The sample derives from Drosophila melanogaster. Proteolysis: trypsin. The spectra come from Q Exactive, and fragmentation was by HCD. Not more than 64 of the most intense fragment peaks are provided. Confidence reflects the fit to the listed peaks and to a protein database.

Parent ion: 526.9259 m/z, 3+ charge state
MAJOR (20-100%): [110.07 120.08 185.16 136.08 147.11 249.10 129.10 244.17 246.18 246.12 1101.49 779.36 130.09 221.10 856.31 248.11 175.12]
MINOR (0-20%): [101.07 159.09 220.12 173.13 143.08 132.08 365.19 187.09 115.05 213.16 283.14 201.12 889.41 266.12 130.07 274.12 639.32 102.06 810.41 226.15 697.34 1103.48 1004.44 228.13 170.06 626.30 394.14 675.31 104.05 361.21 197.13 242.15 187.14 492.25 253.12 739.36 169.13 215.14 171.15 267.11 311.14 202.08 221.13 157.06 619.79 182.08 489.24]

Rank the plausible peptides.
LVQHPN[Deamidated]SYFMDVK
Match confidence: near certain, 99%

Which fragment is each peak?
y1+ +K	147.11
y2+ +V	246.18
y3+ +D	361.21
y4+ +M	492.25
y5+ +F	639.32
y7+ +SY	889.41
y8+ +N[Deamidated]	1004.44
y9+ +P	1101.49
b2+ +LV	213.16
y1-H2O+	129.10
y1-NH3+	130.09
a2+	185.16
VQ internal	228.13
QH internal	266.12
YF-CO internal	283.14
YF internal	311.14
VQH internal	365.19
FMD internal	394.14
Imm-Q	101.07
Imm-M	104.05
Imm-H	110.07
Imm-F	120.08
Imm-Y	136.08